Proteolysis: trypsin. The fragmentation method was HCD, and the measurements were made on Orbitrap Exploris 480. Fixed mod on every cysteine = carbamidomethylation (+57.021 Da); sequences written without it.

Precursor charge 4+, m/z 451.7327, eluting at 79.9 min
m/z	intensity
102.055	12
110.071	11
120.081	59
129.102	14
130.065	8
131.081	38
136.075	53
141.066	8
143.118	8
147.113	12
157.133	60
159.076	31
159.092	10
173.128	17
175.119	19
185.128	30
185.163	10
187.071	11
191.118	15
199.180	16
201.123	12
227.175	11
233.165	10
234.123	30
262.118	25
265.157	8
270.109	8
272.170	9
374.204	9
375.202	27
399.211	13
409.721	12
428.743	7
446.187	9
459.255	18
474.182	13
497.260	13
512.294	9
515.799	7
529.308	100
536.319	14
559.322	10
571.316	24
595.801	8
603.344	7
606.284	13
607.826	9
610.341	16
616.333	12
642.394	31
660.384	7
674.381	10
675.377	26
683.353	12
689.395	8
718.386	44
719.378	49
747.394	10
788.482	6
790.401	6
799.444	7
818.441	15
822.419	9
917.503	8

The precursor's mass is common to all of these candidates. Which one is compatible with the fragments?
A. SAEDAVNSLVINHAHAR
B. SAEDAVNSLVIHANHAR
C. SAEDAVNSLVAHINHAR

SAEDAVNSLVAHINHAR, choice C.

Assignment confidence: firm, 99%
Fragment matches:
175.119 y1
497.260 y4
610.341 y5
747.394 y6
374.204 y6++
818.441 y7
409.721 y7++
917.503 y8
459.255 y8++
515.799 y9++
559.322 y10++
616.333 y11++
159.076 b2
474.182 b5
607.826 y11-NH3++
141.066 b2-H2O
270.109 b3-H2O
131.081 a2
446.187 a5
102.055 imm(E)
110.071 imm(H)